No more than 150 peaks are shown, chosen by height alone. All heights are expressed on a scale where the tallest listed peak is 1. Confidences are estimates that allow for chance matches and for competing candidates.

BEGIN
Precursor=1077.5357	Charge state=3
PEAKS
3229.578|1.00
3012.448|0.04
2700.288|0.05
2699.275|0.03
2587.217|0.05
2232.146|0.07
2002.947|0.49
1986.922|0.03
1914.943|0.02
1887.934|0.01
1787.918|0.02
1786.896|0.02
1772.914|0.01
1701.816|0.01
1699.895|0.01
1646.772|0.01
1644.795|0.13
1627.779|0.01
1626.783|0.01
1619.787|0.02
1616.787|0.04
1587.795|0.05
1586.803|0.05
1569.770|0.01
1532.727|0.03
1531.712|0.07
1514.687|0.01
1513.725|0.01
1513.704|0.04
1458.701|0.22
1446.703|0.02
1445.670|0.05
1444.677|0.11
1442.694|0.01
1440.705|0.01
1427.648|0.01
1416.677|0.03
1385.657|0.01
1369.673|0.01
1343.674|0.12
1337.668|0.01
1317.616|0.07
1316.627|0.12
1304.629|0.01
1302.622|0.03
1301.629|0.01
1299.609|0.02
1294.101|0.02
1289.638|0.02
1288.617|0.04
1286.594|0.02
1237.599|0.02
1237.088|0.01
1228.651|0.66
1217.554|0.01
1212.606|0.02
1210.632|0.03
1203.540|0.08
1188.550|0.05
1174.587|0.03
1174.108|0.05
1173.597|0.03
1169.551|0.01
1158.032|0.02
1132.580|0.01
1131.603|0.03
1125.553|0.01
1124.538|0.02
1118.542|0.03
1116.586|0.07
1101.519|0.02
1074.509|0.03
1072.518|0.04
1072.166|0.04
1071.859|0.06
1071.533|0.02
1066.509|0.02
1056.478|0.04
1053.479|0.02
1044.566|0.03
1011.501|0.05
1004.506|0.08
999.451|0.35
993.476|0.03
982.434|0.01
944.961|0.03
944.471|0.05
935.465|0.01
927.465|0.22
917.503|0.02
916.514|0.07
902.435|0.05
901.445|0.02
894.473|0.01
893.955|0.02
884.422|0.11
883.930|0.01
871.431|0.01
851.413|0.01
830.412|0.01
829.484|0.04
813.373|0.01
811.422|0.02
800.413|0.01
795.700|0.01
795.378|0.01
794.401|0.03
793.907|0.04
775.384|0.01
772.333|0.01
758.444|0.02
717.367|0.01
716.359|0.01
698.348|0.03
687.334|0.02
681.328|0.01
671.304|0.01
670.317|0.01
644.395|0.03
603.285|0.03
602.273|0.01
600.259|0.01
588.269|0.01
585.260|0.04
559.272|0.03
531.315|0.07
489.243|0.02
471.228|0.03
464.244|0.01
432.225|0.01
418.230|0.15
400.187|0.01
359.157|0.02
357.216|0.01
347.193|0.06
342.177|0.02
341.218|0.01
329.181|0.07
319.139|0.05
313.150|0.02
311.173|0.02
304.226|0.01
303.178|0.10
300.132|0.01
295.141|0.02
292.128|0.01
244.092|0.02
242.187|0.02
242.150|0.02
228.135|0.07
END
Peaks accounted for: 303.178 [y(3)], 999.451 [y(9)], 1056.478 [y(10)], 1203.540 [y(11)], 602.273 [y(11)^2+], 1302.622 [y(12)], 1228.651 [y(23)^2+], 1301.629 [b(12)], 2232.146 [b(21)], 1116.586 [b(21)^2+], 982.434 [y(9)-NH3], 871.431 [b(8)-NH3], 1237.599 [b(23)-NH3^2+], 1071.533 [precursor-H2O^3+], 1071.859 [precursor-NH3^3+], 341.218 [int INL]
Possible identities:
- EMKETGVINLEGESKVALVFGQMNEPPGAR	60%
- none of these	40%
Neutral mass: 3229.585 Da

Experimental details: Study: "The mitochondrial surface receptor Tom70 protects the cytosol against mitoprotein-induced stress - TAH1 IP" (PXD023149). Origin (species): Saccharomyces cerevisiae. The study examines how the mitochondrial outer membrane receptor Tom70 recruits cytosolic chaperones and protects the cytosol from mitochondrial precursor stress. This dataset is a GFP-Trap co-immunoprecipitation of a Tah1-related bait from yeast lysates analysed by LC-MS/MS to identify interaction partners. Experimental condition: material: cell lysate; extract: GFP-Trap immunoprecipitate. Protease for the digest: trypsin. The mass spectrometer was Q Exactive HF. Where isotope peaks gave a fragment's charge, it was converted to its singly charged m/z.